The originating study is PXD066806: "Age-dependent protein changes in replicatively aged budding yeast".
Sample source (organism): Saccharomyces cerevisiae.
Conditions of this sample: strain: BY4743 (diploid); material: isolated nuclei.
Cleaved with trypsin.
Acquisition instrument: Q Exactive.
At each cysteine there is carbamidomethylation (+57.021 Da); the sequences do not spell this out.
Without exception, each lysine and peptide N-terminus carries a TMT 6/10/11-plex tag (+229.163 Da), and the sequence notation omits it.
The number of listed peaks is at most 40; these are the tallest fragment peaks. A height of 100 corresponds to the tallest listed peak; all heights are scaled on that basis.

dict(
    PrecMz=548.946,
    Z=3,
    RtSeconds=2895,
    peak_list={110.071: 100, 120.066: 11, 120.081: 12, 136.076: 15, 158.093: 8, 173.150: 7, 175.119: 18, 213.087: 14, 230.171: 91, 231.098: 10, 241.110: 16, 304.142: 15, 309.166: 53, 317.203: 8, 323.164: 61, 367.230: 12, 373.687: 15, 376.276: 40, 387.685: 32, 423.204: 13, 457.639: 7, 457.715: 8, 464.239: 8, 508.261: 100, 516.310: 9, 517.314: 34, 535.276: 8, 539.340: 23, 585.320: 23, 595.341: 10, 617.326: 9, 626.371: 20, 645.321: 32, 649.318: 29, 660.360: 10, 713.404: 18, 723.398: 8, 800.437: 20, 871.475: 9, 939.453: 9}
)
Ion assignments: 376.276: y1 +K; 539.340: y2 +Y; 626.371: y3 +S; 713.404: y4 +S; 800.437: y5 +S; 871.475: y6 +A; 508.261: b2 +YD; 645.321: b3 +H; 323.164: b3^2+; 387.685: b4^2+ +E; 423.204: b5^2+ +A; 457.715: b6-18^2+; 617.326: a3; 110.071: imm H; 136.076: imm Y; 230.171: cleaved tag
Match: YDHEASSSYK
Confidence in the match: 99%
Elemental formula: C67[13C]8H111N15[15N]2O24
Intensity explained: 63%
Protein's organism: Saccharomyces cerevisiae
Observed mass: 1643.816 Da